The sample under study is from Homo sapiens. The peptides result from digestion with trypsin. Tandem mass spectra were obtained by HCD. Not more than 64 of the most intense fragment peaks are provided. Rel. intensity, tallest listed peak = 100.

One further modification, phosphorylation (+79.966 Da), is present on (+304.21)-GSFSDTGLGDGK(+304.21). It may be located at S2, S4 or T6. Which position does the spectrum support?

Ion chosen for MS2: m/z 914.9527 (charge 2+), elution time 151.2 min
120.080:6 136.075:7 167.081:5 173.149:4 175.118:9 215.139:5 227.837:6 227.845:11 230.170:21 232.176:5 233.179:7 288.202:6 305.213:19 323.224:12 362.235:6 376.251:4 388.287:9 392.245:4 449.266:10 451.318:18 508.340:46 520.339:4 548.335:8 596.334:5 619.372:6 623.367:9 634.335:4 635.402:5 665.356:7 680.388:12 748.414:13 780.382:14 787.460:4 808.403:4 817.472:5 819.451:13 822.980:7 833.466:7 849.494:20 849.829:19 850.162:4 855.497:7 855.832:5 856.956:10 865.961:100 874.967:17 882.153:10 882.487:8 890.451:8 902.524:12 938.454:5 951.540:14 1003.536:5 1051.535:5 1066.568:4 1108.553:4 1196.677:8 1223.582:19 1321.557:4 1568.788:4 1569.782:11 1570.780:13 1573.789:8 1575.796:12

The peptide is (+304.21)-GSFS(+79.97)DTGLGDGK(+304.21), with the modification on S4. S4 fits b2 at 449.266 and b3 at 596.334; the alternative, S2, fails to. Checked against y7 at 951.540 and y8 at 1066.568: S4 fits, no fit for T6.

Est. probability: 0.99
Fragment annotation: 120.080 [immonium F], 305.213 [whole tag], 362.235 [b1], 449.266 [b2], 451.318 [y1], 508.340 [y2], 596.334 [b3], 623.367 [y3], 665.356 [b4-H3PO4], 680.388 [y4], 780.382 [b5-H3PO4], 833.466 [y6-NH3], 865.961 [p-H3PO4++], 938.454 [b7-H3PO4], 951.540 [y7], 1051.535 [b8-H3PO4], 1066.568 [y8], 1108.553 [b9-H3PO4], 1223.582 [b10-H3PO4], 1321.557 [b10]